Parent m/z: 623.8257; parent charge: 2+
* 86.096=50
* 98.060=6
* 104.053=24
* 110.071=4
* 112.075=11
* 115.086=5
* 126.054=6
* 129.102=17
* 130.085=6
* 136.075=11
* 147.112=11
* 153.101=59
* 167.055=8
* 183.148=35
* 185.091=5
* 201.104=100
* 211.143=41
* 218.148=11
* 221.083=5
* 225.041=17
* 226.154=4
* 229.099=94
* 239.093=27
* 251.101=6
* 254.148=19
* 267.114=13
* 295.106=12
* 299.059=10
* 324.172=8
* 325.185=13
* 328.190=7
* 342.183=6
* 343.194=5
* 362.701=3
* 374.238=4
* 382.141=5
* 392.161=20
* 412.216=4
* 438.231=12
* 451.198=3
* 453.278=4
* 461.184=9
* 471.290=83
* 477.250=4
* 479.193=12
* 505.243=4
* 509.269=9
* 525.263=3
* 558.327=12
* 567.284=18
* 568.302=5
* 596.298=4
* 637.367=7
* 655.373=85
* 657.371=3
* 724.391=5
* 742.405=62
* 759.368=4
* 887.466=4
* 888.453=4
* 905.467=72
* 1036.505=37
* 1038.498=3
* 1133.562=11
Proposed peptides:
1. IPMYSPSPK(fo)AK, 0.90
Elemental formula: C57H91N13O16S | Cleavages seen: 10 of 10 | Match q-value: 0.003 | Protein's organism: Nitrospira moscoviensis | Measured neutral mass: 1245.637 Da | Order taken from the database: none
Annotated peaks:
m/z 201.104: internal PM-CO
m/z 229.099: internal PM
m/z 655.373: y6+
m/z 471.290: y4+
m/z 905.467: y8+
m/z 742.405: y7+
m/z 86.096: Imm-L/I
m/z 211.143: b2+
m/z 1036.505: y9+
m/z 183.148: a2+
m/z 104.053: Imm-M
m/z 392.161: internal PMY
m/z 254.148: internal PK(fo)
m/z 567.284: y10++
m/z 129.102: y1-H2O+
m/z 325.185: internal PK(fo)A
m/z 479.193: internal PMYS
m/z 438.231: internal PSPK(fo)
m/z 558.327: y5+
m/z 218.148: y2+
m/z 136.075: Imm-Y
m/z 147.112: y1+
m/z 1133.562: y10+
m/z 509.269: internal PSPK(fo)A
m/z 324.172: b3-H2O+
m/z 637.367: y6-H2O+
m/z 328.190: y6++
m/z 342.183: b3+
m/z 130.085: y1-NH3+
m/z 251.101: internal YS
m/z 185.091: internal SP
m/z 724.391: y7-H2O+
m/z 382.141: internal MYS
m/z 477.250: a4+
m/z 374.238: y3+
m/z 505.243: b4+
m/z 226.154: internal PK(fo)-CO
m/z 453.278: y4-H2O+
m/z 412.216: internal SPK(fo)A
m/z 362.701: y7-H2O++

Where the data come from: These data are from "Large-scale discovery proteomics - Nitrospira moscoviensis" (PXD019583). The origin of the sample is Nitrospira moscoviensis. The sample: run type: fraction series; strain: M-1; genome: NZ_CP011801.1; material: cells; medium: NOB mineral salts medium with nitrite; setting: membrane bioreactor, steady state; extract: soluble protein fraction, high pH reversed-phase fractionated; fraction: high pH fraction 4. Proteolysis: trypsin. MS/MS acquired on Q Exactive.